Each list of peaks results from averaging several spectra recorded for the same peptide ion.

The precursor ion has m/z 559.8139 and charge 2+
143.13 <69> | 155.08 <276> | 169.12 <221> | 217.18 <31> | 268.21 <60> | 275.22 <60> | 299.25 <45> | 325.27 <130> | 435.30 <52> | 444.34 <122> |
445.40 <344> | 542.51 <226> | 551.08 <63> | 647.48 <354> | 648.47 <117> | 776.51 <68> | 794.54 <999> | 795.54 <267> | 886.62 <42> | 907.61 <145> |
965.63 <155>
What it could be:
- GPGLFSDIGKK (very strong)
Elemental formula: C51H83N13O15
Calculated mass: 1117.6132 Da
Cleavages seen: 6 of 10
Fragment assignments: 275.22 = y2; 445.40 = y4; 647.48 = y6; 794.54 = y7; 907.61 = y8; 155.08 = b2; 325.27 = b4; 776.51 = y7-H2O; 444.34 = a5; 551.08 = p-H2O 2+; 648.47 = y6 isotope; 795.54 = y7 isotope

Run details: Origin (species): Zea mays. Fragment ions were generated by HCD. Low-resolution MS/MS; allow 0.5 m/z on fragment masses.